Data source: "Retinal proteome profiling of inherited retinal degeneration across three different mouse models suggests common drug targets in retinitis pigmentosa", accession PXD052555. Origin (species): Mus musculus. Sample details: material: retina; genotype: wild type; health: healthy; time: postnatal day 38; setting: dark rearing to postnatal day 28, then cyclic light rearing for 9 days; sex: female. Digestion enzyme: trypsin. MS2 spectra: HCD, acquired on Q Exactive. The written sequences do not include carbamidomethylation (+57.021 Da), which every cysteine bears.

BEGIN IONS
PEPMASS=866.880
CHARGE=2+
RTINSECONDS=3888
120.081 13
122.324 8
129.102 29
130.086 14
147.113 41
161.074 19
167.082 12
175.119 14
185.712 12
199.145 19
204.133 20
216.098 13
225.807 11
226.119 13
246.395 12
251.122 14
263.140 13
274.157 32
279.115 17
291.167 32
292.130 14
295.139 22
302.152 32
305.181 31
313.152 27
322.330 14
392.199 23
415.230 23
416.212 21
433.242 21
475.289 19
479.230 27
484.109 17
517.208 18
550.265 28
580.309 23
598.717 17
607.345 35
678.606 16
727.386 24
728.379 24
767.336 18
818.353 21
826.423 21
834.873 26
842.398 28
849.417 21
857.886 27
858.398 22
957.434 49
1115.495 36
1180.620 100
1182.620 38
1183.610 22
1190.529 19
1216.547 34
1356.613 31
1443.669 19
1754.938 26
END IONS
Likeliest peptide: PSQGM[Oxidation]TSADDFFQGTK
Confidence in the match: secure
Modified residues: oxidation on M5
Theoretical neutral mass: 1731.7410 Da
Matched intensity: 39%
Bond coverage: 11 of 15
Organism: Mus musculus
Precursor neutral mass: 1731.745 Da
Residues whose order the peaks leave open: S2-Q3, G4-M5, S7-A8, G14-T15
Ion assignments: 957.434 = y8; 147.113 = y1; 1115.495 = y10; 1216.547 = y11; 305.181 = y3; 1356.613 = y13-CH4SO; 129.102 = y1-H2O; 842.398 = y7; 313.152 = b3; 857.886 = precursor-H2O(2+); 727.386 = y6; 580.309 = y5; 415.230 = y4-H2O; 295.139 = b3-H2O; 416.212 = y4-NH3; 818.353 = y15(2+); 433.242 = y4; 517.208 = b5; 130.086 = y1-NH3; 120.081 = immonium F; 167.082 = b2-H2O